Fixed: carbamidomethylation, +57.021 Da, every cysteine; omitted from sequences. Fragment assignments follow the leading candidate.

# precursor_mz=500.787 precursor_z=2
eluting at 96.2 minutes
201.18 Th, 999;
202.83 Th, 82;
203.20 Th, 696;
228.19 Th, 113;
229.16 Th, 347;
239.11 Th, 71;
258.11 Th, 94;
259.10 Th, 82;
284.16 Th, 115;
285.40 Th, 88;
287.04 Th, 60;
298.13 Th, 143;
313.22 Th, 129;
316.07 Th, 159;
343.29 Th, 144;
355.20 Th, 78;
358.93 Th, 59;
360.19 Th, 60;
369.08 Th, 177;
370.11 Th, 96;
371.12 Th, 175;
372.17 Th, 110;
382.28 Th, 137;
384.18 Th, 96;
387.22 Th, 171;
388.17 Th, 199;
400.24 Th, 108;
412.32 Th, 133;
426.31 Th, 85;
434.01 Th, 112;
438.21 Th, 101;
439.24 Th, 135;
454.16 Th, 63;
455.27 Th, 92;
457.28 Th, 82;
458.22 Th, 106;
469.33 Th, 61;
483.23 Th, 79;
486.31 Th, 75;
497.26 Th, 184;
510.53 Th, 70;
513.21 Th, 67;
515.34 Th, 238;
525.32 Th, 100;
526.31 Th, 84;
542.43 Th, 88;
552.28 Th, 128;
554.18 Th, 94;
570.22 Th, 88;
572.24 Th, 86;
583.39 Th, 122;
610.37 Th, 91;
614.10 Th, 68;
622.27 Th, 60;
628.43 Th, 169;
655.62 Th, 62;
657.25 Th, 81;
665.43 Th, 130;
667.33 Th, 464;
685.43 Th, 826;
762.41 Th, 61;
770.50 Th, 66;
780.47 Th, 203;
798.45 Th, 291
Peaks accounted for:
mz,ion
203.20,y2 +LA
486.31,y5 +IGL
685.43,y8 +AAG
229.16,b2 +DL
387.22,b4 +SA
458.22,b5 +A
515.34,b6 +G
628.43,b7 +I
798.45,b9 +GL
355.20,y4-H2O
298.13,b3-H2O
497.26,b6-H2O
610.37,b7-H2O
667.33,b8-H2O
780.47,b9-H2O
201.18,a2
770.50,a9
316.07,b3 or y3
Assignment: DLSAAGIGLLA
Est. probability: 99%
PTMs: none | Calculated monoisotopic mass: 999.5601 Da | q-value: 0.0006 | Cleavage: one end was not made by the enzyme

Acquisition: Organism: Mus musculus. Sample conditions: material: oncogene-expressing (E1A, HRas G12V) mouse embryonic fibroblasts; genotype: control shRNA (Renilla); medium: DMEM with 10% FBS. Proteins were proteolysed with trypsin. Instrument = Orbitrap Eclipse; fragmentation = HCD. Expect fragment mass errors of up to 0.5 m/z.